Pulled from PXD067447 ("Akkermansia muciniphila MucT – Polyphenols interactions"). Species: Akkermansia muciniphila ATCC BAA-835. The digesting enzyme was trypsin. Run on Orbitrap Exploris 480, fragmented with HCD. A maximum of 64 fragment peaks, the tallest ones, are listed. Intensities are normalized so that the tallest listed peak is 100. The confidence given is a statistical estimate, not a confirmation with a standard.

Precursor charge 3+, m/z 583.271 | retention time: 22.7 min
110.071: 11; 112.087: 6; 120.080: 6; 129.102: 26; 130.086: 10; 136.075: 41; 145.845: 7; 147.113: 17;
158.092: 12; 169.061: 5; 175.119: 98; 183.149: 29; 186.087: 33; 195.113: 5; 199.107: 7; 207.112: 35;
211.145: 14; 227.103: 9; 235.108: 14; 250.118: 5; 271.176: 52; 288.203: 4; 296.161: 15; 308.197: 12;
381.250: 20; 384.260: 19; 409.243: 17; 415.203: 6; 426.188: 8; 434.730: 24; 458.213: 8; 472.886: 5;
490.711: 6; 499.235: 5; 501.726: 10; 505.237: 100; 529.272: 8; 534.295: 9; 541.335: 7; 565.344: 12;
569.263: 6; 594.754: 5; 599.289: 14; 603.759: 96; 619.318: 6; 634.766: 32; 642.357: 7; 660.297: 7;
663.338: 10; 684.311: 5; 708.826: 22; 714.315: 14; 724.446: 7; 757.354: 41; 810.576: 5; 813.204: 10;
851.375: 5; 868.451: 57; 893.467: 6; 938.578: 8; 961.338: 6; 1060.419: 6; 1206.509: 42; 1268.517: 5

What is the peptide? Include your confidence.
1. YAPPIPEEHDSYCVK [almost certain]

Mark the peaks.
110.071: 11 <imm(H)>; 112.087: 6 <none>; 120.080: 6 <none>; 129.102: 26 <y1-H2O+>; 130.086: 10 <y1-NH3+>; 136.075: 41 <imm(Y)>; 145.845: 7 <none>; 147.113: 17 <y1+>;
158.092: 12 <none>; 169.061: 5 <none>; 175.119: 98 <none>; 183.149: 29 <none>; 186.087: 33 <none>; 195.113: 5 <none>; 199.107: 7 <none>; 207.112: 35 <a2+>;
211.145: 14 <none>; 227.103: 9 <none>; 235.108: 14 <b2+>; 250.118: 5 <none>; 271.176: 52 <none>; 288.203: 4 <none>; 296.161: 15 <none>; 308.197: 12 <int. PPI>;
381.250: 20 <none>; 384.260: 19 <none>; 409.243: 17 <none>; 415.203: 6 <none>; 426.188: 8 <y7++>; 434.730: 24 <none>; 458.213: 8 <none>; 472.886: 5 <y12+++>;
490.711: 6 <y8++>; 499.235: 5 <none>; 501.726: 10 <none>; 505.237: 100 <y13+++>; 529.272: 8 <none>; 534.295: 9 <int. PPIPE>; 541.335: 7 <none>; 565.344: 12 <none>;
569.263: 6 <none>; 594.754: 5 <y10-H2O++>; 599.289: 14 <y5+>; 603.759: 96 <y10++>; 619.318: 6 <none>; 634.766: 32 <none>; 642.357: 7 <none>; 660.297: 7 <y11++>;
663.338: 10 <int. PPIPEE>; 684.311: 5 <none>; 708.826: 22 <y12++>; 714.315: 14 <y6+>; 724.446: 7 <none>; 757.354: 41 <y13++>; 810.576: 5 <none>; 813.204: 10 <none>;
851.375: 5 <y7+>; 868.451: 57 <none>; 893.467: 6 <none>; 938.578: 8 <none>; 961.338: 6 <none>; 1060.419: 6 <none>; 1206.509: 42 <y10+>; 1268.517: 5 <none>